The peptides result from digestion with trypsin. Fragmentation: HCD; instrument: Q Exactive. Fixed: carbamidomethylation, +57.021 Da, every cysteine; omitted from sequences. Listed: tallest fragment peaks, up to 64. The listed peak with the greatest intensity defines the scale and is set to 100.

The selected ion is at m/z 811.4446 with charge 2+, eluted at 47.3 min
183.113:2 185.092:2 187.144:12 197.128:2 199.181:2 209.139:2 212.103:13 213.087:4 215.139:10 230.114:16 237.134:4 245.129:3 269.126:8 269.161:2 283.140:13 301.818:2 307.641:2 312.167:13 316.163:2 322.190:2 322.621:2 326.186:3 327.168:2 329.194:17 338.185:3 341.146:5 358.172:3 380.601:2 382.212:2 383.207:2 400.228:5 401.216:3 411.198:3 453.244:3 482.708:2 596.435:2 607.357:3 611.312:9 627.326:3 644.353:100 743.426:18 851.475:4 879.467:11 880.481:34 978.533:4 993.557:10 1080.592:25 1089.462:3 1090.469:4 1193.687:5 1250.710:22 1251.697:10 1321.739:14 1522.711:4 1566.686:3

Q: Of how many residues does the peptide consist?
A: 17 residues in total.

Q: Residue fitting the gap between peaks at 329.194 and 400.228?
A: Observed 71.034, residue mass 71.037, matched to alanine (A).

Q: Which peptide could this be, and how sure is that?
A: AASAAGLSIHVPFAPGR
Confidence: very high, 99%

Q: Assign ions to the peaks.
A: 197.128 [internal-VP]; 209.139 [internal-HV-CO]; 212.103 [b3-H2O]; 230.114 [b3]; 237.134 [internal-HV]; 245.129 [internal-PF]; 283.140 [b4-H2O]; 312.167 [y3-NH3]; 316.163 [internal-PFA]; 329.194 [y3]; 338.185 [internal-SIH]; 383.207 [y4-NH3]; 400.228 [y4]; 411.198 [b6-H2O]; 611.312 [b8-H2O]; 627.326 [y6-NH3]; 644.353 [y6]; 743.426 [y7]; 851.475 [a10]; 879.467 [b10]; 880.481 [y8]; 978.533 [b11]; 993.557 [y9]; 1080.592 [y10]; 1193.687 [y11]; 1250.710 [y12]; 1321.739 [y13]